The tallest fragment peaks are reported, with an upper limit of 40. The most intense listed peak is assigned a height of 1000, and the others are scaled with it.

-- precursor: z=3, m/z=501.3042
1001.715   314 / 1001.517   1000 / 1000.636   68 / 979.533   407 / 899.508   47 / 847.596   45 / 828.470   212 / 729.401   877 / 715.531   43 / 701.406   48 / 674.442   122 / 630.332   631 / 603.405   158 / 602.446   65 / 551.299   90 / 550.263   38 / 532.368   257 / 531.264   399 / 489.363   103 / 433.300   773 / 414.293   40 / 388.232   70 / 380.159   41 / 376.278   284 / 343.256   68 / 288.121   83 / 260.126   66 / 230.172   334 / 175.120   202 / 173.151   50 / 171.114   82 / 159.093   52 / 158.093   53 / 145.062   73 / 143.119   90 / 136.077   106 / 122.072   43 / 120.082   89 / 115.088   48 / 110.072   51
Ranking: {"(tmt)-DADVVVAAVGK(tmt)": "99%"}
Calculated mass: 1500.8917 Da
Backbone bonds with an ion: 8 of 10
Protein: Bifunctional protein FolD (folD, Q0KBW5)
Protein positions: 201-211
Measured neutral mass: 1500.891 Da
Identified fragments: 143.12: int(VA-CO) | 171.11: int(VA) | 230.17: intact tag | 376.28: y1 | 433.30: y2 | 531.26: b3 | 532.37: y3 | 603.41: y4 | 630.33: b4 | 674.44: y5 | 701.41: a5 | 729.40: b5 | 828.47: b6 | 899.51: b7

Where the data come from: The sample is from Cupriavidus necator H16. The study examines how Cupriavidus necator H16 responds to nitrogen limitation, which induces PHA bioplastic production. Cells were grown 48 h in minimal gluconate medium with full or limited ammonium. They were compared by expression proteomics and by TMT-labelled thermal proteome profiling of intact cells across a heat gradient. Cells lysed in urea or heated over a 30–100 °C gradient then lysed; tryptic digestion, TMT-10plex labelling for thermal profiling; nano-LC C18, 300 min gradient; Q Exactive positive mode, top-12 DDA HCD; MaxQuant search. The sample: strain: H16; material: cells. Proteolysis was carried out with trypsin. Acquired on Q Exactive. The peak lists were processed by MaxQuant, which moves fragments of known charge to their 1+ m/z.